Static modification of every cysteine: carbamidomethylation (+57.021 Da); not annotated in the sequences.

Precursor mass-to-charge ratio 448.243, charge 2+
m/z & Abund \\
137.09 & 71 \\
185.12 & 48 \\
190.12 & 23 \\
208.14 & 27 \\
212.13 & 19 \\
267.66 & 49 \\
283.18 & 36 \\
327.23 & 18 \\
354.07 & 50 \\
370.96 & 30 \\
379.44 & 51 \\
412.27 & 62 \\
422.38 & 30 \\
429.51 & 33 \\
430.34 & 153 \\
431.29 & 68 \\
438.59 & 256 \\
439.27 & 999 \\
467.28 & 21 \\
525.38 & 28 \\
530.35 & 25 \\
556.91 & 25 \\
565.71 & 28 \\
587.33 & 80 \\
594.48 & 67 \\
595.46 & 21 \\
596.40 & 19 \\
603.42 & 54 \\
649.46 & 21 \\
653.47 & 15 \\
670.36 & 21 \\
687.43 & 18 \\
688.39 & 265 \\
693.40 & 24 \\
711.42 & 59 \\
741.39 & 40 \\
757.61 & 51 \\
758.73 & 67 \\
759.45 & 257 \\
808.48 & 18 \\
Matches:
1. K[Label:13C(6)15N(2)]ATGVMDR[Label:13C(6)15N(4)] (0.99)
Chemical formula: C23[13C]12H64N6[15N]6O12S | Calculated monoisotopic mass: 894.4712 Da | Intensity explained: 61% | Backbone bonds with an ion: 7 of 7 | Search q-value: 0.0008 | Protein: ATP synthase subunit alpha (atpA, A6QIU9) | Residues: 132-139 | Protein's organism: Staphylococcus aureus
Peaks accounted for:
439.27	prec-H2O²⁺
688.39	y6
759.45	y7
587.33	y5
431.29	y3
711.42	b7
185.12	y1
741.39	y7-H2O
283.18	y2-NH3
208.14	b2
530.35	y4
693.40	b7-H2O
190.12	b2-H2O
670.36	y6-H2O
596.40	b6

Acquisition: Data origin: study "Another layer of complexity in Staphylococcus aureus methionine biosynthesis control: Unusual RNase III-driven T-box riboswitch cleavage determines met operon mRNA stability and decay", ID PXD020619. The sample was sourced from Staphylococcus aureus subsp. aureus str. Newman. Experimental condition: strain: Newman; material: cells; medium: chemically defined medium without methionine; treatment: methionine addition after methionine deprivation; dose: 10 mM methionine. Protease: trypsin. Low-resolution MS/MS; allow 0.5 m/z on fragment masses.